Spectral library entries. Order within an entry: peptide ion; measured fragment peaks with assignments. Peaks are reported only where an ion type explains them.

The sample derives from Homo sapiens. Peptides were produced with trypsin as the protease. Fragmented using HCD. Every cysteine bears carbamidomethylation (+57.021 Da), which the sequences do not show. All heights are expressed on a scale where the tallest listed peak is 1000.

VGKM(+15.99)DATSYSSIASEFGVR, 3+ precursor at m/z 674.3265
(102.055, 79) = imm(E)
(120.081, 302) = imm(F)
(129.102, 420) = a2
(136.076, 930) = imm(Y)
(158.092, 117) = y1-NH3
(159.077, 60) = AS internal
(173.129, 178) = SI-CO internal
(175.119, 401) = y1
(183.113, 59) = SI-H2O internal
(186.124, 78) = GK internal
(201.123, 157) = SI internal
(205.098, 67) = FG internal
(217.082, 61) = SE internal
(223.108, 190) = SY-CO internal
(251.103, 94) = SY internal
(314.181, 85) = y3-NH3
(331.209, 97) = y3
(461.250, 107) = y4-NH3
(478.278, 405) = y4
(607.322, 145) = y5
(618.291, 55) = b6
(694.352, 605) = y6
(747.379, 86) = y7-H2O
(765.388, 1000) = y7
(806.373, 71) = b8
(878.474, 213) = y8
(965.506, 186) = y9
(1052.543, 143) = y10
Match probability: 99%

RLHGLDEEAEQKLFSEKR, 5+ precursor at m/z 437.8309
(101.070, 164) = imm(Q)
(102.055, 836) = imm(E)
(110.071, 332) = imm(H)
(120.080, 533) = imm(F)
(143.117, 253) = GL-CO internal
(171.112, 63) = GL internal
(175.118, 318) = y1
(204.128, 453) = b3 2+
(217.081, 186) = SE internal
(232.638, 238) = b4 2+
(245.076, 152) = DE internal
(260.147, 120) = y4 2+
(270.191, 191) = b2
(303.213, 418) = y2
(346.693, 1000) = b6 2+
(390.220, 184) = y6 2+
(407.250, 273) = b3
(411.214, 876) = b7 2+
(412.559, 123) = y10 3+
(432.254, 133) = y3
(434.428, 188) = precursor-NH3 5+
(434.627, 278) = precursor-NH3 5+ M+1
(445.758, 63) = y7-NH3 2+
(454.268, 227) = y7 2+
(464.269, 376) = b4
(466.731, 64) = b8-H2O 2+
(467.232, 66) = b8-H2O 2+ M+1
(475.736, 800) = b8 2+
(509.290, 208) = y8-H2O 2+
(509.787, 493) = y8-NH3 2+
(511.255, 256) = b9 2+
(518.299, 71) = y8 2+
(519.284, 553) = y4
(573.812, 173) = y9-H2O 2+
(575.773, 122) = b10 2+
(577.352, 166) = b5
(582.818, 192) = y9 2+
(618.337, 216) = y10 2+
(666.351, 570) = y5
(682.861, 145) = y11 2+
(692.377, 218) = b6
(779.434, 472) = y6
(804.887, 127) = y13 2+
(821.419, 155) = b7
(950.456, 151) = b8
Match probability: 99%

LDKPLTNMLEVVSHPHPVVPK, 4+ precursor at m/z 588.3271
(102.055, 87) = imm(E)
(104.053, 411) = imm(M)
(110.071, 606) = imm(H)
(129.102, 422) = y1-H2O
(147.112, 127) = y1
(187.143, 124) = LT-CO internal
(197.127, 95) = PV internal
(201.123, 158) = a2
(215.137, 94) = LT internal
(226.154, 138) = y2-H2O
(229.116, 157) = b2
(235.117, 112) = HP internal
(243.132, 116) = LE internal
(244.164, 1000) = y2
(343.232, 129) = y3
(499.280, 109) = y9 2+
(499.781, 122) = y9 2+ M+1
(530.307, 142) = PHPVV internal
(539.353, 188) = y5
(548.813, 127) = y10 2+
(598.345, 240) = y11 2+
(653.865, 93) = y12-H2O 2+
(662.869, 412) = y12 2+
(665.366, 132) = y18 3+
(719.409, 184) = y13 2+
(719.914, 205) = y13 2+ M+1
(773.463, 330) = y7
(782.435, 276) = b7
(913.475, 279) = b8
(997.554, 150) = y9
Match probability: 99%